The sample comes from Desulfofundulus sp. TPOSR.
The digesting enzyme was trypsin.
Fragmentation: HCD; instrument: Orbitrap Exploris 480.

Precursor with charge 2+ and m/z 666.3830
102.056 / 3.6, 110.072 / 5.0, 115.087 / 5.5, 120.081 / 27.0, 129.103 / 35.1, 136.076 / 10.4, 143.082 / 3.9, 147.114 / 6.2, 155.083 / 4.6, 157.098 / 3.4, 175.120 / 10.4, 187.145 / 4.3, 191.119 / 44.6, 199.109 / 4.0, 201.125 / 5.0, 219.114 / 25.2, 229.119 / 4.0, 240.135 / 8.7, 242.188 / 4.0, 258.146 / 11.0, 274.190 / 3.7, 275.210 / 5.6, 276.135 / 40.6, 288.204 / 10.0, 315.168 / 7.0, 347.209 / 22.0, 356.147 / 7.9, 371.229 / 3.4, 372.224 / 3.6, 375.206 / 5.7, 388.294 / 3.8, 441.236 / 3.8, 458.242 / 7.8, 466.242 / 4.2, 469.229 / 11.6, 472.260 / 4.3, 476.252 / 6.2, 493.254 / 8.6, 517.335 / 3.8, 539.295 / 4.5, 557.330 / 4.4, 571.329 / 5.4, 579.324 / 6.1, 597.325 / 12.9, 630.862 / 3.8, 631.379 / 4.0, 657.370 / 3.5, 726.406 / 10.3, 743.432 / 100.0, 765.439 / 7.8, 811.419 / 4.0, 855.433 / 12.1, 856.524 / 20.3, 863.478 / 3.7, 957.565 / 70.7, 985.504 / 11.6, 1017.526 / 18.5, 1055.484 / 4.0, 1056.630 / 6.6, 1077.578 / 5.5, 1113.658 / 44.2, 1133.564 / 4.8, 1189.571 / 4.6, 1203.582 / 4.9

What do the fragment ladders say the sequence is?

The precursor at m/z 666.3830 with charge 2+ has a neutral mass of 1330.751 Da.

With water plus a proton (19.018) as the starting point, the y ladder from the C-terminus reads:
y1 147.114: +128.096 = K
y2 275.210: +128.096 = K
y3 388.294: +113.084 = L/I
y4 517.335: +129.041 = E
y6 743.432: +226.097 = a gap that could be E + P
y7 856.524: +113.092 = L/I
y8 957.565: +101.041 = T
y9 1056.630: +99.065 = V
y10 1113.658: +57.028 = G
Final y -> MH+: 218.10 = a gap that could be A + F

For the b series, read from the N-terminus and start from a proton (1.007):
b2 219.114: +218.107 = a gap that could be A + F
b3 276.135: +57.021 = G
b4 375.206: +99.071 = V
b5 476.252: +101.046 = T

The steps fix [218.107]GVTL[226.097]ELKK, where a mass stands for residues that they leave open. L is written for L/I.

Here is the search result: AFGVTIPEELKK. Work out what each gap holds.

218.107 = AF (calculated 218.106)
226.097 = PE (calculated 226.095)
Total: 1330.750 Da calculated, 1330.751 Da from the precursor.

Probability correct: 0.99
Fragment annotation: 147.114 (y1), 275.210 (y2), 388.294 (y3), 517.335 (y4), 743.432 (y6), 372.224 (y6^2), 856.524 (y7), 957.565 (y8), 1056.630 (y9), 1113.658 (y10), 557.330 (y10^2), 630.862 (y11^2), 219.114 (b2), 276.135 (b3), 375.206 (b4), 476.252 (b5), 129.103 (y1-H2O), 726.406 (y6-NH3), 458.242 (b5-H2O), 571.329 (b6-H2O), 191.119 (a2), 347.209 (a4), 657.370 (prec-H2O^2), 157.098 (internal GV), 201.125 (internal VT), 240.135 (internal GVT-H2O), 242.188 (internal LK), 258.146 (internal GVT), 356.147 (internal PEE), 371.229 (internal ELK), 441.236 (internal TIPE), 469.229 (internal IPEE), 597.325 (internal PEELK), 102.056 (immonium E), 120.081 (immonium F)